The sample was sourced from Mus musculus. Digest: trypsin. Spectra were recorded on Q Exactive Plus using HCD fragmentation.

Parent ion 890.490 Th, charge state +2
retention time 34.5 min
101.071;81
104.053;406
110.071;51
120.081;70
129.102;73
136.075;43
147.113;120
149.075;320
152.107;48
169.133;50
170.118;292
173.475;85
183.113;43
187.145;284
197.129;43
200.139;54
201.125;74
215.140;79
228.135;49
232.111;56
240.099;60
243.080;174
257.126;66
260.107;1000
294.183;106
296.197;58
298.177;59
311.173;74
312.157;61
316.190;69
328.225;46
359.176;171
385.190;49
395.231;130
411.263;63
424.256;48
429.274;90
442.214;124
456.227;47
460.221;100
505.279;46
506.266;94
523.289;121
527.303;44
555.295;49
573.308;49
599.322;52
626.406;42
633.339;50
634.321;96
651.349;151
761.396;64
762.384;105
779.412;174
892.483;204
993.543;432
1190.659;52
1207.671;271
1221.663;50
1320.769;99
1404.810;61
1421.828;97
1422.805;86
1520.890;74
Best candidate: MQVTLK(hib)TLQQQTFK
Probability correct: 0.90
Modified residues: hydroxyisobutyrylation on K6
Formula: C79H134N20O24S
Calculated monoisotopic mass: 1778.9601 Da
Intensity explained: 78%
Bonds covered: 12 of 13
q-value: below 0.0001
Residues the ladder does not order: M1-Q2
Assigned peaks: b2 at 260.11 | y8 at 993.54 | imm M at 104.05 | internal-TL-CO at 187.15 | y9 at 1207.67 | y7 at 892.48 | y6 at 779.41 | b2-NH3 at 243.08 | b3 at 359.18 | y5 at 651.35 | y3 at 395.23 | b4-H2O at 442.21 | y4 at 523.29 | y1 at 147.11 | y2 at 294.18 | y6-NH3 at 762.38 | b4 at 460.22 | y10 at 1320.77 | y11 at 1421.83 | y5-NH3 at 634.32 | y4-NH3 at 506.27 | internal-TLK(hib) at 429.27 | imm Q at 101.07 | internal-TL at 215.14 | internal-VT at 201.13 | y12 at 1520.89 | y1-H2O at 129.10 | imm F at 120.08 | internal-K(hib)T at 316.19 | internal-QQ at 257.13 | y6-H2O at 761.40 | internal-TLK(hib)-H2O at 411.26 | internal-K(hib)T-H2O at 298.18 | a2 at 232.11 | internal-QV-CO at 200.14 | y9-NH3 at 1190.66 | y5-H2O at 633.34 | internal-QV at 228.14 | b5-H2O at 555.30 | b5 at 573.31 | internal-LK(hib) at 328.23 | y4-H2O at 505.28 | internal-VT-H2O at 183.11 | internal-TL-H2O at 197.13